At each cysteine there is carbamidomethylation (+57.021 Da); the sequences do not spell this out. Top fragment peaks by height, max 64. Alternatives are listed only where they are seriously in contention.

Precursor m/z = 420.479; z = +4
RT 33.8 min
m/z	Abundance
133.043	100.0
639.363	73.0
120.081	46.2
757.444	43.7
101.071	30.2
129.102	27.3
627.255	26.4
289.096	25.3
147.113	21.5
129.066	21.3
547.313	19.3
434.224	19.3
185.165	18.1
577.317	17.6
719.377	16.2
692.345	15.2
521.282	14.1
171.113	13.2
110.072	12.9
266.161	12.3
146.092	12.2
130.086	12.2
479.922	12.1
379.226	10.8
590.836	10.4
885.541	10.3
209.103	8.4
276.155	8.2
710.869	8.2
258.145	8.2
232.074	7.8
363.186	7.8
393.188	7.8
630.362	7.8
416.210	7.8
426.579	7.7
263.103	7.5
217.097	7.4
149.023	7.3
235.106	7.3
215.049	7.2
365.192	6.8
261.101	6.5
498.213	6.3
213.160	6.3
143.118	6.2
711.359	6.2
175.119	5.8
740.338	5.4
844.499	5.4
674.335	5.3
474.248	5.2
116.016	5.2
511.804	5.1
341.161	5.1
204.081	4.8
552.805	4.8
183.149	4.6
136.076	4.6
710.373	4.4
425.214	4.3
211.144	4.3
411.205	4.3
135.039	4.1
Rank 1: IGACPSAHKPLLGTEK
Estimated confidence: high, 99%
Mods: only the fixed ones
Theoretical neutral mass: 1677.8872 Da
Cleavages seen: 11 of 15
Order not shown by the fragments: I1-G2, S6-A7, P10-L11, G13-T14
Annotation: 110.072 imm. H; 129.102 y1-H2O; 130.086 y1-NH3; 133.043 imm. C(cam); 143.118 a2; 147.113 y1; 171.113 b2; 209.103 y4-NH3(2+); 258.145 y2-H2O; 276.155 y2; 289.096 internal-GAC; 379.226 y7(2+); 393.188 internal-PSAH; 416.210 y4-H2O; 426.579 y12(3+); 434.224 y4; 479.922 y13(3+); 511.804 y9(2+); 521.282 internal-PSAHK; 547.313 y5; 590.836 y11(2+); 630.362 y12-H2O(2+); 639.363 y12(2+); 710.373 y13-H2O(2+); 710.869 y13-NH3(2+); 719.377 y13(2+); 757.444 y7; 885.541 y8

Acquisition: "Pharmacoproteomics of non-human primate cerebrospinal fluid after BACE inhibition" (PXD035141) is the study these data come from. The material is from Macaca mulatta. The sample: material: cerebrospinal fluid. The digestion used trypsin. Note that the data were acquired on Q Exactive with HCD fragmentation.